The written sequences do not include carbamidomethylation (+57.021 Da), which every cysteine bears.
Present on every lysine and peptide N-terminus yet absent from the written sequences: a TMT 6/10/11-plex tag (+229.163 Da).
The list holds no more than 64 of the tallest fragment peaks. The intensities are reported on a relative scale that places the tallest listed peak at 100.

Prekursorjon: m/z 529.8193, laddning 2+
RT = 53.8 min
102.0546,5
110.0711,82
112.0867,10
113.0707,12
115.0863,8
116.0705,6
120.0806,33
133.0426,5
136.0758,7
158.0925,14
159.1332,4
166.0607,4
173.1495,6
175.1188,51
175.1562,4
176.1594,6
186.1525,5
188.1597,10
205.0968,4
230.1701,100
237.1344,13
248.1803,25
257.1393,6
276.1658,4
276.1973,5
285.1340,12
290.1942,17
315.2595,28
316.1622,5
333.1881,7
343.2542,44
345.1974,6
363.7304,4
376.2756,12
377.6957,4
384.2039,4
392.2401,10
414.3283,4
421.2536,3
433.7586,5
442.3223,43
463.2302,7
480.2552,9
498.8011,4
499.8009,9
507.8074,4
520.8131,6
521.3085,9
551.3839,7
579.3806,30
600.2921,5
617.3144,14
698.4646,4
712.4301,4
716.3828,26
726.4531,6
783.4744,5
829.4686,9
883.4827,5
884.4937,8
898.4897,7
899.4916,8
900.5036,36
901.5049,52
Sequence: IVHFGTR (0.99)
Calculated monoisotopic mass: 1057.6236 Da; Precursor error: +0.5 ppm; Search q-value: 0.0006; Species: Bos taurus; Neutral mass: 1057.624 Da; Residues whose order the peaks leave open: none
Matched peaks:
mz,ion
110.07,imm(H)
112.09,imm(R-17)
120.08,imm(F)
158.09,y1-17
175.12,y1
205.10,int(FG)
230.17,cleaved tag
237.13,int(VH)
257.14,int(HF-28)
276.17,y2
285.13,int(HF)
315.26,a1
316.16,y3-17
333.19,y3
343.25,b1
363.73,b4^2+
384.20,int(VHF)
392.24,b5^2+
414.33,a2
433.76,b6-18^2+
442.32,b2
463.23,y4-17
480.26,y4
520.81,precursor-18^2+
521.31,precursor-17^2+
551.38,a3
579.38,b3
600.29,y5-17
617.31,y5
716.38,y6
726.45,b4
783.47,b5

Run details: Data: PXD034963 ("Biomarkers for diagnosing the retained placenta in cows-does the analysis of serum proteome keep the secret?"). Species: Bos taurus. Recorded for this sample: material: serum; time: 12-24 h after calving; mixed groups: retained placenta and physiologic puerperium samples plus pooled internal standard. Protein cleavage by trypsin. Run on Q Exactive.